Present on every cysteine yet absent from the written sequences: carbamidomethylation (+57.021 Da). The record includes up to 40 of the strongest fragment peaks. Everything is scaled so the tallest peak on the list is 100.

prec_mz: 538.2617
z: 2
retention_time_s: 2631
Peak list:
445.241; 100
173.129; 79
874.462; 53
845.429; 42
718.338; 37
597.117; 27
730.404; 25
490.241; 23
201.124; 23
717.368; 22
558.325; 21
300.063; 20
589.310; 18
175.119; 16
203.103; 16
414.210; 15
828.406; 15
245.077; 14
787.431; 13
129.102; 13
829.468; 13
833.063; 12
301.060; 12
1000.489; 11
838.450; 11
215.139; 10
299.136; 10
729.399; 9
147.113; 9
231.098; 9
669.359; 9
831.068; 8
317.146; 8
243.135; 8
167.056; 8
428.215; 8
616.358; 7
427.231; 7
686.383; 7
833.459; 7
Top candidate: TEQQVWER - 99%
PTMs: none | Molecular formula: C46H70N14O16 | Theoretical neutral mass: 1074.5094 Da | Precursor error: -0.5 ppm | Matched intensity: 23% | Cleavages seen: 5 of 7 | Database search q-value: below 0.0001 | From protein: Cilia- and flagella-associated protein 263 (g.17881, A0A1B6ELY9) | Neutral mass: 1074.509 Da
Marked peaks:
  845.43 y6
  490.24 y3
  717.37 y5
  589.31 y4
  175.12 y1
  203.10 a2
  414.21 y6-H2O++
  828.41 y6-NH3
  231.10 b2
Likely co-fragmented peptide: SLSTQIPNSK, charge 2, m/z 537.79; its peaks: y1 147.11, b2 201.12, y4 445.24, y5 558.33, y6 686.38, y7 787.43, y8 874.46

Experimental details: Recorded for this sample: organism: Cuerna striata; material: spermatostyles (pooled from several males); extract: SDS-PAGE gel slice, in-gel tryptic digest; fraction: gel slice 2. The proteins were cleaved with trypsin. The experiment used Orbitrap Fusion Lumos as its mass spectrometer.